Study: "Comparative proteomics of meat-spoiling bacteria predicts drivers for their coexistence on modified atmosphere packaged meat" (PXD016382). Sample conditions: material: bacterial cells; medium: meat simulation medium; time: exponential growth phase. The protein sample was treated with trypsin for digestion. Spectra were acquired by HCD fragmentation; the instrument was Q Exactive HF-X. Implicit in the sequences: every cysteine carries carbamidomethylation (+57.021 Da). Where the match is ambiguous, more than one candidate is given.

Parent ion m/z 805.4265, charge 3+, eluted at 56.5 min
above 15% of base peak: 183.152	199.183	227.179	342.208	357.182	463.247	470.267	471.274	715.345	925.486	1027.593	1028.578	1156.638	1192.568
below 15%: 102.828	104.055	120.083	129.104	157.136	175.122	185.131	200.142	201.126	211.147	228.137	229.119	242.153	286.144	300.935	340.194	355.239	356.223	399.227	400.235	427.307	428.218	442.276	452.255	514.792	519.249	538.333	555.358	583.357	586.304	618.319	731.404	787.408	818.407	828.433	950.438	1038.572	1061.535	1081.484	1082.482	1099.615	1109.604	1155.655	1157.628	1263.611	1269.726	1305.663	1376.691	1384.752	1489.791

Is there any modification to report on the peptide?
No modifications to list.

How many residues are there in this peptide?
21 residues.

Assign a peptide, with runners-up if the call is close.
LIEAFEDKDMIAIPIEDAPQR 0.99

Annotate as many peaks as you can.
M immonium (104.06); F immonium (120.08); internal-IA-CO (157.14); y1 (175.12); internal-IP-CO (183.15); internal-IA (185.13); a2 (199.18); internal-IP (211.15); b2 (227.18); internal-PIE (340.19); b3 (356.22); y3 (400.24); y8 2+ (463.25); y4 (471.27); y5 (586.30); y6 (715.35); b7 (818.41); y7 (828.43); y8 (925.49); y9 (1038.57); b9 (1061.54); y10 (1109.60); b10 (1192.57); b11 (1305.66); b12 (1376.69); b13 (1489.79)
Probably mixed in: LLDLGAPSIIVQNEK, 2+, precursor 805.47. Ions: b3 (342.21); b6 (583.36); y9 (1027.59); y11 (1155.66)